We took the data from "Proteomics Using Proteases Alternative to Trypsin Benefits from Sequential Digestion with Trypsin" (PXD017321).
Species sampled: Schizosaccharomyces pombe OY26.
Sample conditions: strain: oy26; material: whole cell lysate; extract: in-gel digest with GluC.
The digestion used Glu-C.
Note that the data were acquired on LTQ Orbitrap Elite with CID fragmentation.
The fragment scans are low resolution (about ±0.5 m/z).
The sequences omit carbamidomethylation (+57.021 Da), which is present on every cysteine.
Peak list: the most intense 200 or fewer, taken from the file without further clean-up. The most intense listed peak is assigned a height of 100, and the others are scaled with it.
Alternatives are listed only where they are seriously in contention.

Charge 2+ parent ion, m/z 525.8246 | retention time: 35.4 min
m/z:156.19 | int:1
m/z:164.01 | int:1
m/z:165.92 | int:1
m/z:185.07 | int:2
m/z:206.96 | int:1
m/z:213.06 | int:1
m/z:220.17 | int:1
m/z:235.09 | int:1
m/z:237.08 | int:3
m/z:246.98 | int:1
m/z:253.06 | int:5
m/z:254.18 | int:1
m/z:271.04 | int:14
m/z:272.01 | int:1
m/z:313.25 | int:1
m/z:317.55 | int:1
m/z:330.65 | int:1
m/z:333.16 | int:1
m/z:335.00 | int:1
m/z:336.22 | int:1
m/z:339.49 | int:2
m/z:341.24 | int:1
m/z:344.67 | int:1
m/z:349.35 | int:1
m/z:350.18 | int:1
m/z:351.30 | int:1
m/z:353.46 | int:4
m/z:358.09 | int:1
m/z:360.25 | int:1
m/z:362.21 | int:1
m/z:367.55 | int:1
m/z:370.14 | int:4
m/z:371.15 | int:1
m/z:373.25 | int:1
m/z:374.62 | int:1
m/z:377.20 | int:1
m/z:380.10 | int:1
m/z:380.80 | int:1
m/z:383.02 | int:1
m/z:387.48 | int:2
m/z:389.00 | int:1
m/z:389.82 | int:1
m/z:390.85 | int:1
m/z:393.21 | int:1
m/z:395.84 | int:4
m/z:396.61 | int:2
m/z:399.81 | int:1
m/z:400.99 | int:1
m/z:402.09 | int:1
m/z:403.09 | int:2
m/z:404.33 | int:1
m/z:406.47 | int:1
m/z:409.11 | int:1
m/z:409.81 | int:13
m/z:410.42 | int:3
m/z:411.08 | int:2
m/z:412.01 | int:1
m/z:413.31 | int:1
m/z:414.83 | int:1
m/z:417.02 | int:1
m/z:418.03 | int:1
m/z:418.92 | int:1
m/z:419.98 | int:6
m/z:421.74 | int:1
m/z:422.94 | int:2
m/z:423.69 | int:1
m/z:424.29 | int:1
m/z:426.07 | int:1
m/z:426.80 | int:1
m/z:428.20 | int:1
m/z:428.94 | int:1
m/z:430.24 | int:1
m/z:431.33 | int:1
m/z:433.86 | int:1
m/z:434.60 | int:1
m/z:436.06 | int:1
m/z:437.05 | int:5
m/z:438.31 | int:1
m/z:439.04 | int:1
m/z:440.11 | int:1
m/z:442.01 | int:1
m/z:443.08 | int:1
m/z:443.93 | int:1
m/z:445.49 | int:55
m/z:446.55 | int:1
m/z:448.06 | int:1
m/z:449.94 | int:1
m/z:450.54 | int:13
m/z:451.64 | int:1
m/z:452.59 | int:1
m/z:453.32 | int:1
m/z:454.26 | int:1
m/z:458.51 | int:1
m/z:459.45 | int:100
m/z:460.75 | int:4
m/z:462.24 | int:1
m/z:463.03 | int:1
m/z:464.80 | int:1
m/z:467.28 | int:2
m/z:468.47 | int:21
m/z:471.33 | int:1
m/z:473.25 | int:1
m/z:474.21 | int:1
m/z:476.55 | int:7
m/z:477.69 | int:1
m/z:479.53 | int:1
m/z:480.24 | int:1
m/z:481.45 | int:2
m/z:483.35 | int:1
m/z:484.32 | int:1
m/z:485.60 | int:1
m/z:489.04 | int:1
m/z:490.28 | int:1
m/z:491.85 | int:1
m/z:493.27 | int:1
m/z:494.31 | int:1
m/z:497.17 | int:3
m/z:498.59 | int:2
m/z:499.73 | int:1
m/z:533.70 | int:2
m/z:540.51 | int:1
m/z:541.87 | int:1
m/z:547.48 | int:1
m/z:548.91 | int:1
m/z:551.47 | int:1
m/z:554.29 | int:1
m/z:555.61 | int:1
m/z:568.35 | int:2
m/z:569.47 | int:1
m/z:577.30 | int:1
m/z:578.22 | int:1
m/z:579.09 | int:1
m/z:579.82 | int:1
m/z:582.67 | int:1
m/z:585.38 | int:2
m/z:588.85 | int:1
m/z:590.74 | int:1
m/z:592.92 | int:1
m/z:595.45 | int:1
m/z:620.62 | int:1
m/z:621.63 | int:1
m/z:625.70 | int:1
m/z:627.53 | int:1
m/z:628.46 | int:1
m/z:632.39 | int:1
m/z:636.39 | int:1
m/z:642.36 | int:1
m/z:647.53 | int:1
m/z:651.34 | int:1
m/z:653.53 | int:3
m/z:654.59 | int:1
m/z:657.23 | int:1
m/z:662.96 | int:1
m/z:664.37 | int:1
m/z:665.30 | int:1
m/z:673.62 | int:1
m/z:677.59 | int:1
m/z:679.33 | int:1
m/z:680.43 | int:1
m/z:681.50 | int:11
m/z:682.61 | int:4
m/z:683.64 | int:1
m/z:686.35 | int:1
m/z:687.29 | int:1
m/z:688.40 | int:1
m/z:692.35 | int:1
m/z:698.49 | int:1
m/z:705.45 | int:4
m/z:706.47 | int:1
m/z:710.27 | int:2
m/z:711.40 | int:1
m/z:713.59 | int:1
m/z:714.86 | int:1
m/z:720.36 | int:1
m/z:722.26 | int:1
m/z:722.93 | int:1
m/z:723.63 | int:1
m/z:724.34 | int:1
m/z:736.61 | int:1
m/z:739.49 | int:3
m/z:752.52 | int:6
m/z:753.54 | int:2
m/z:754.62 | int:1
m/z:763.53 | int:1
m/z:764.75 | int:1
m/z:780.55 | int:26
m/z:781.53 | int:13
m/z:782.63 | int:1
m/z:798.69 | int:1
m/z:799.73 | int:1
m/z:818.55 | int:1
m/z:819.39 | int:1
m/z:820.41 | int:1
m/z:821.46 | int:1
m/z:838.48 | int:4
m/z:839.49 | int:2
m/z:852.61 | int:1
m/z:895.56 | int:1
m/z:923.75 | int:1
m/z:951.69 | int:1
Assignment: VLKRALVHD
Reliability: confident
PTMs: none
Molecular formula: C47H83N15O12
Error: +0.1 ppm
Share of listed intensity explained: 46%
Backbone bonds with an ion: 5 of 8
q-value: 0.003
Peak annotations:
  185.07 a2
  253.06 y2-H2O
  271.04 y2
  370.14 y3
  371.15 y3 iso1
  419.98 y7²⁺
  450.54 b8-H2O²⁺
  459.45 b8²⁺
  467.28 y8-H2O²⁺
  653.53 a6
  681.50 b6
  682.61 b6 iso1
  710.27 y6
  711.40 y6 iso1
  752.52 a7
  780.55 b7
  781.53 b7 iso1
  838.48 y7
  839.49 y7 iso1